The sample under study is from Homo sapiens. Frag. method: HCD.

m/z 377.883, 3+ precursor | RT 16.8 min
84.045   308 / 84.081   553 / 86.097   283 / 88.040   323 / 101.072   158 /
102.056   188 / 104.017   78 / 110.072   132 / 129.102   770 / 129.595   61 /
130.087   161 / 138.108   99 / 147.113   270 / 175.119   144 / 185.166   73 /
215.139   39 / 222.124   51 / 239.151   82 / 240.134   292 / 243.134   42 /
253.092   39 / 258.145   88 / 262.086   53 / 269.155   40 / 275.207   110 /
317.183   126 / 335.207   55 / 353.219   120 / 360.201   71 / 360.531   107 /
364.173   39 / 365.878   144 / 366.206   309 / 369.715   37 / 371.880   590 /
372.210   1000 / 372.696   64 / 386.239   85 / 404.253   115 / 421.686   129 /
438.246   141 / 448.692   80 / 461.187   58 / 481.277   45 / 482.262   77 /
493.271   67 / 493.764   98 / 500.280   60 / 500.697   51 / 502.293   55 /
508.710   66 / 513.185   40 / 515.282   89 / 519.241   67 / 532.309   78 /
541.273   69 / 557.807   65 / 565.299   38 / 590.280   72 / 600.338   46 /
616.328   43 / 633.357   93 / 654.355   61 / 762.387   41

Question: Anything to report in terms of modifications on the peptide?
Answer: No, nothing to report.

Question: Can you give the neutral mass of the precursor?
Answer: The value is 1130.627 Da, the product of (m/z − 1.00728) and 3.

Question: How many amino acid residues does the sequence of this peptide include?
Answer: A total of 9 residues.

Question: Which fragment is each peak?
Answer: 147.113: y1 | 275.207: y2 | 138.108: y2 2+ | 404.253: y3 | 532.309: y4 | 633.357: y5 | 317.183: y5 2+ | 438.246: y7 2+ | 502.293: y8 2+ | 600.338: b5 | 493.271: b8 2+ | 129.102: y1-H2O | 130.087: y1-NH3 | 129.595: y2-NH3 2+ | 386.239: y3-H2O | 515.282: y4-NH3 | 258.145: y4-NH3 2+ | 616.328: y5-NH3 | 372.696: y6-H2O 2+ | 239.151: b2-H2O | 240.134: b2-NH3 | 353.219: b3-NH3 | 481.277: b4-H2O | 482.262: b4-NH3 | 101.072: a1 | 371.880: prec-H2O 3+ | 372.210: prec-NH3 3+ | 215.139: LE-CO internal | 243.134: LE internal | 84.045: Imm-E-H2O | 84.081: Imm-K-NH3 | 86.097: Imm-L/I | 102.056: Imm-E

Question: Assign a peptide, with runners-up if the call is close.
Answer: QKLETQEKK
Conf.: 99%

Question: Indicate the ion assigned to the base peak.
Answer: The peak at m/z 372.210 comes from prec-NH3 3+, that is, the whole peptide after loss of ammonia.

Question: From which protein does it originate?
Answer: Charged multivesicular body protein 2a (CHMP2A, O43633), residues 34 to 42.